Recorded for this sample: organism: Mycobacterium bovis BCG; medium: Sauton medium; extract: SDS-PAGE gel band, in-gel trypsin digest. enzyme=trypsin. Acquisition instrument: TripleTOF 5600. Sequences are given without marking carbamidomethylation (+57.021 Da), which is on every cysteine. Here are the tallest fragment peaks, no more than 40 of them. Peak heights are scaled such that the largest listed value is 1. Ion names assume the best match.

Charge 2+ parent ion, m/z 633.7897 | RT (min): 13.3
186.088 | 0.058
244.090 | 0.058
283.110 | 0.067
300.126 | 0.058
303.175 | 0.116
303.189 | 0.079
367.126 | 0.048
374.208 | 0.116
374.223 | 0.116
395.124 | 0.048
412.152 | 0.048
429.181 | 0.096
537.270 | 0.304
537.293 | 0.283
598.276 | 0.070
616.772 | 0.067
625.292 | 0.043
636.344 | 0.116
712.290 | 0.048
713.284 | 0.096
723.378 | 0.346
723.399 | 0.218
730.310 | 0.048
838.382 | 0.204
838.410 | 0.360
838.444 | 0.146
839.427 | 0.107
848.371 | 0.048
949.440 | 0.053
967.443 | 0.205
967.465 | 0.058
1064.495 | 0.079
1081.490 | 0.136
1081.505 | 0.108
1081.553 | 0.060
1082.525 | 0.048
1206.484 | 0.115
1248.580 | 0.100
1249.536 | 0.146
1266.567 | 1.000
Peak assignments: 303.175 [y3], 374.208 [y4], 537.270 [y5], 636.344 [y6], 723.378 [y7], 838.410 [y8], 967.443 [y9], 1081.490 [y10], 598.276 [y11^2], 186.088 [b2], 300.126 [b3], 429.181 [b4], 730.310 [b7], 949.440 [y9-H2O], 412.152 [b4-NH3], 712.290 [b7-H2O], 713.284 [b7-NH3], 1266.567 [prec]
First choice: ANNEDSVYAGAR, probability 99%
Mods: none | Formula: C51H79N17O21 | Calculated monoisotopic mass: 1265.5636 Da | Precursor mass error: +1.0 ppm | Matched intensity: 59% | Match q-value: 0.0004 | Observed mass: 1265.565 Da